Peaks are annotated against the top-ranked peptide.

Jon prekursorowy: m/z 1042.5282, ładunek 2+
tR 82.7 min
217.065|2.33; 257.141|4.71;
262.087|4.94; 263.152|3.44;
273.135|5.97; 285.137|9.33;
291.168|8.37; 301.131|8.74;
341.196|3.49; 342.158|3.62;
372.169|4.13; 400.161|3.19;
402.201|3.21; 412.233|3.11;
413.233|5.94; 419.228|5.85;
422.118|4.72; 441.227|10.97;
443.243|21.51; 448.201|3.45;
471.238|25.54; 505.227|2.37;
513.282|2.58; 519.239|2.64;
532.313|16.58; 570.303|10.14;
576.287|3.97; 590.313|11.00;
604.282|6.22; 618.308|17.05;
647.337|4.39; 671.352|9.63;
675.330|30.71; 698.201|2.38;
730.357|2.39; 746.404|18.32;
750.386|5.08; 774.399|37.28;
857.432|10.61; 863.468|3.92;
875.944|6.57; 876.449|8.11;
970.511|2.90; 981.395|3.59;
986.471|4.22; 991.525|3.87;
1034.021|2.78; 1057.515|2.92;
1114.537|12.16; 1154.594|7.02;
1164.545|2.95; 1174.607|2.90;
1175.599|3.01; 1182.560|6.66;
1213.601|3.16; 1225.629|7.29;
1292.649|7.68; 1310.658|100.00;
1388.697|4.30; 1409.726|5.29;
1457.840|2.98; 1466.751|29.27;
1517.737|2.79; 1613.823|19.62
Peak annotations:
257.14,int(HF-28)
273.14,int(YH-28)
285.14,int(HF)
301.13,int(YH)
341.20,y2
342.16,int(HFG)
372.17,int(AYH)
412.23,y3
441.23,int(HFGV)
443.24,a4
448.20,int(YHF)
471.24,b4
505.23,int(YHFG)
513.28,y4
519.24,int(AYHF)
570.30,y5
590.31,a5
618.31,b5
647.34,a6
671.35,y6
675.33,b6
746.40,a7
774.40,b7
857.43,y7
875.94,y16^2+
876.45,y16^2+ isotope
986.47,y8
1034.02,precursor-17^2+
1057.52,y9
1114.54,y10
1213.60,y11
1292.65,y12-18
1310.66,y12
1409.73,y13
1466.75,y14
1613.82,y15
ID: VAYHFGVPVGAEWTGTAH[+57.0215]K (prob. 70%) / something unlisted (prob. 30%)

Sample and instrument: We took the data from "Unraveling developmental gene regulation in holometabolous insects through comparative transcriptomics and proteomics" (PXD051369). Derived from Bombyx mori. Sample conditions: material: whole animal; time: egg, freshly laid (white); stage: egg. Digest: trypsin. Data were collected with HCD fragmentation on Orbitrap Exploris 480.